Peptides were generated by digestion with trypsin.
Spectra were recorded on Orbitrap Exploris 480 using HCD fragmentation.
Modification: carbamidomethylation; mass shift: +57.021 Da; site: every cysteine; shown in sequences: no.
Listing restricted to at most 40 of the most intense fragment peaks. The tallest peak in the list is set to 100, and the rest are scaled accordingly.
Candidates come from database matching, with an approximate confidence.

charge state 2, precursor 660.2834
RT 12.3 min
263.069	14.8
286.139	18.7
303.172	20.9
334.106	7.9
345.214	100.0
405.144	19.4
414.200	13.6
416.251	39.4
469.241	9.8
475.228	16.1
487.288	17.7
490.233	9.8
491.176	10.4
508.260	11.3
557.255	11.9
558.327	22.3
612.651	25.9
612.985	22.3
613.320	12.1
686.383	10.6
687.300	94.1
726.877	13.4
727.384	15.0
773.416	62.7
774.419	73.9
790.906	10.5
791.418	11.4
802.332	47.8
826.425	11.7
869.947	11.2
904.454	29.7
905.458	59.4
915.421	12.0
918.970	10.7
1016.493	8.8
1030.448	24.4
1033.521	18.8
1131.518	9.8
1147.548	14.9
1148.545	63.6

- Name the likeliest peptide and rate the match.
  {"AAM(+15.99)DLDPDGDGAR": "99%"}

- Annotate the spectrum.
  y3 303.17
int AM(+15.99)D 334.11
b4 405.14
y5 475.23
y7 687.30
y8 802.33
y9 915.42
y10 1030.45
Likely co-fragmented peptide: AVDQMSQAAAPTK (2+), giving b3 286.14, y3 345.21, b4 414.20, y4 416.25, y5 487.29, y6 558.33, y7 686.38, y8 773.42, y9 904.45, y11 1147.55